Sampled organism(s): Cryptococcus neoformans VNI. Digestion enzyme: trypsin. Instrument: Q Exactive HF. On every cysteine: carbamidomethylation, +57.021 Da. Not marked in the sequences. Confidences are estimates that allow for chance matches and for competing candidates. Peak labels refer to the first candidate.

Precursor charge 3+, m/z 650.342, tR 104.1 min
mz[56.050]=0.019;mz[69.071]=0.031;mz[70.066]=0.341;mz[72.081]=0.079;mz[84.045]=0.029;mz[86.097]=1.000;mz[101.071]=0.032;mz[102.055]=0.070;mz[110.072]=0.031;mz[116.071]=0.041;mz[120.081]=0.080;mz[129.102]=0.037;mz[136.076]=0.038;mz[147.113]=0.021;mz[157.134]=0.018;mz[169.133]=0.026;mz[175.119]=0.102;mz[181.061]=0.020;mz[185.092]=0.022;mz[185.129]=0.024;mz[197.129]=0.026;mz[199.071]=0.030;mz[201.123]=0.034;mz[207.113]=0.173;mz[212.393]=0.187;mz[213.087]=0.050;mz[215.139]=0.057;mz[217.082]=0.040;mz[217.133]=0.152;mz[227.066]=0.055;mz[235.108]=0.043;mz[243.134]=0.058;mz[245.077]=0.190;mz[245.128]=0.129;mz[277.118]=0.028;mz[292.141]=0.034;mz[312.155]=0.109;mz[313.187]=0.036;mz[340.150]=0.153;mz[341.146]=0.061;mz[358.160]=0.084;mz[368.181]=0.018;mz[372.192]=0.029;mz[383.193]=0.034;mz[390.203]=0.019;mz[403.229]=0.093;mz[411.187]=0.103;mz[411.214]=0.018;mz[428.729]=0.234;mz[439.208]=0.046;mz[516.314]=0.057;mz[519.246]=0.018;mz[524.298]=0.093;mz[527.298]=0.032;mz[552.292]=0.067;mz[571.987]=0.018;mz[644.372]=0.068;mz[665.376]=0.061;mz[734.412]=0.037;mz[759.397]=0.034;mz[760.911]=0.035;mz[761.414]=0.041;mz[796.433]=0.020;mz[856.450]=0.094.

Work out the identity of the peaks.
- 175.12: y1
- 403.23: y3
- 516.31: y4
- 644.37: y5
- 759.40: y6
- 856.45: y7
- 428.73: y7^2
- 760.91: y13^2
- 796.43: y14^2
- 245.08: b2
- 358.16: b3
- 227.07: b2-18
- 340.15: b3-18
- 411.19: b4-18
- 102.06: a1
- 217.08: a2
- 157.13: internal-IA-28
- 185.09: internal-PD-28
- 185.13: internal-IA
- 213.09: internal-PD
- 292.14: internal-PGH
- 341.15: internal-PDQ
- 439.21: internal-PGHF
- 552.29: internal-PGHFI
- 665.38: internal-PGHFII
- 70.07: P immonium
- 84.05: E-18 immonium
- 86.10: L/I immonium
- 101.07: Q immonium
- 110.07: H immonium
- 120.08: F immonium
- 761.41: y13^2 13C

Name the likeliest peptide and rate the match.
EDIAPGHFIIPDQIIDR
Estimated probability: 99%

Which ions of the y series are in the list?
y1, y3, y4, y5, y6, y7, y13 and y14.

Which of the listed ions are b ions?
b2 and b3.

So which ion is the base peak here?
That peak, m/z 86.097, is L/I immonium: the immonium ion of leucine or isoleucine.

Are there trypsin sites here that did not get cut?
None.